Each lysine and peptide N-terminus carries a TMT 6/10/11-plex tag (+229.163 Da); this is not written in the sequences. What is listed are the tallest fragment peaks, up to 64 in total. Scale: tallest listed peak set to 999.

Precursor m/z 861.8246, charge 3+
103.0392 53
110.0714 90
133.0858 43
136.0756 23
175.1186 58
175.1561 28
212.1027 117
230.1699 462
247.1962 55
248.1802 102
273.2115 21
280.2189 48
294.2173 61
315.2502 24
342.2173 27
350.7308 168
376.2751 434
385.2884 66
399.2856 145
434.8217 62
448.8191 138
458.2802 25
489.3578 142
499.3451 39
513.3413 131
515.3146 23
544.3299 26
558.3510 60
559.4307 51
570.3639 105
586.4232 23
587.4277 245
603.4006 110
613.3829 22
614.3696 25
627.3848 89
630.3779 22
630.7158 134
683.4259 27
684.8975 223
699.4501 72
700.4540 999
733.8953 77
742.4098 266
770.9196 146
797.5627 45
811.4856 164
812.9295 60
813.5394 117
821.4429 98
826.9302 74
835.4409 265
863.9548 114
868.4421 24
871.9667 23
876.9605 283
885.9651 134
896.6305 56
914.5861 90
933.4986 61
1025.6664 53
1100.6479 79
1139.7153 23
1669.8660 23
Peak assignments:
| m/z | ion |
|---|---|
| 212.1027 | int. PN |
| 230.1699 | cleaved tag |
| 294.2173 | b1^2 |
| 342.2173 | y4-NH3^2 |
| 350.7308 | y4^2 |
| 376.2751 | y1 |
| 399.2856 | b3^2 |
| 448.8191 | b4^2 |
| 489.3578 | y2 |
| 513.3413 | b5^2 |
| 559.4307 | a1 |
| 570.3639 | b6^2 |
| 587.4277 | b1 |
| 603.4006 | y3 |
| 627.3848 | b7^2 |
| 683.4259 | y4-NH3 |
| 684.8975 | b8^2 |
| 700.4540 | y4 |
| 733.8953 | b9-NH3^2 |
| 742.4098 | b9^2 |
| 770.9196 | b10^2 |
| 797.5627 | b3 |
| 813.5394 | y5 |
| 826.9302 | b11-NH3^2 |
| 835.4409 | b11^2 |
| 876.9605 | b12-H2O^2 |
| 885.9651 | b12^2 |
| 896.6305 | b4 |
| 914.5861 | y6 |
| 933.4986 | b13-H2O^2 |
| 1025.6664 | b5 |
| 1100.6479 | y8 |
| 1139.7153 | b6 |
| 1669.8660 | b11 |
Likeliest peptide: KPLVENNDDGETLPNIK (confident)
Monoisotopic mass: 2582.4524 Da | Mass error: -0.2 ppm | Backbone bonds with an ion: 15 of 16 | Observed mass: 2582.452 Da | Residues whose order the peaks leave open: P2-L3

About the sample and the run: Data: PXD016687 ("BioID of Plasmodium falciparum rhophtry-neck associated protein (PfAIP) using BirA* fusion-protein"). Sample: Plasmodium falciparum. Digested with trypsin.